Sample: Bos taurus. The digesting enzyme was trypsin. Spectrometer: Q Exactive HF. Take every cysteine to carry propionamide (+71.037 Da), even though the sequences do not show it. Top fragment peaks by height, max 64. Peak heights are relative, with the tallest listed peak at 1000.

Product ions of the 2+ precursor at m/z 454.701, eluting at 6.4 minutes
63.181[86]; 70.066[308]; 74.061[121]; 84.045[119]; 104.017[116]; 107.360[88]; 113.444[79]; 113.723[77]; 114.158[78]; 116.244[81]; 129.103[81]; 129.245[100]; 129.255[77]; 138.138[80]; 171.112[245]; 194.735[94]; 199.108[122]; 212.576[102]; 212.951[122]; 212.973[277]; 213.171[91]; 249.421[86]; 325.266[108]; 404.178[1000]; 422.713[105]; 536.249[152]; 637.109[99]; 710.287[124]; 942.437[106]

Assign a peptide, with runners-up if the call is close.
TPCQCSK, probable, 95%

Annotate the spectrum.
536.249 [y4], 710.287 [y5], 404.178 [y6++], 199.108 [b2], 129.103 [y1-H2O], 74.061 [a1], 171.112 [a2], 70.066 [imm P], 84.045 [imm Q-NH3]

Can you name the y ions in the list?
y4, y5 and y6.

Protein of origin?
Ig-like domain-containing protein (A0A3Q1LPG0), residues 128 to 134; it is shared, with other genes numbering 1.

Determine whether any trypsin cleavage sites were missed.
There are none.